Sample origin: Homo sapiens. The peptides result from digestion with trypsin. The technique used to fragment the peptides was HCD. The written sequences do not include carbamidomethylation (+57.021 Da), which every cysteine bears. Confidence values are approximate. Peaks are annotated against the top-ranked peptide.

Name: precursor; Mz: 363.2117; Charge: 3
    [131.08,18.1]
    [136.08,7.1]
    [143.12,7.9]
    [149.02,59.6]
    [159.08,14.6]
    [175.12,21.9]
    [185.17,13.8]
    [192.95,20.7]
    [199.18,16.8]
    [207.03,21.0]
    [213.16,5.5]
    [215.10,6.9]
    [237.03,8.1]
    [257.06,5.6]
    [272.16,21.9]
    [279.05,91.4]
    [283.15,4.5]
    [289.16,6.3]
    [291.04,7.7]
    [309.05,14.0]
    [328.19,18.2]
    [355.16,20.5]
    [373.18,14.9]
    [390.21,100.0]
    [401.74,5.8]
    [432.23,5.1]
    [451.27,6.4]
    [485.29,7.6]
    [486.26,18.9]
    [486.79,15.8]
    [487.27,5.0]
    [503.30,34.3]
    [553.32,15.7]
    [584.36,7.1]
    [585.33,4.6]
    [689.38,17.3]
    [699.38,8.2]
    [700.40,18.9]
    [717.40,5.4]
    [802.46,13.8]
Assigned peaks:
- 175.12: y1
- 289.16: y2
- 390.21: y3
- 503.30: y4
- 717.40: y6
- 159.08: b2
- 272.16: b3
- 486.26: b5
- 585.33: b6
- 485.29: y4-H2O
- 584.36: y5-H2O
- 699.38: y6-H2O
- 131.08: a2
- 328.19: internal IVD
Rank 1: SAIVDVLTNR (prob. 99%)
Calculated mass: 1086.6033 Da
Protein's organism: Homo sapiens
Residues whose order the peaks leave open: S1-A2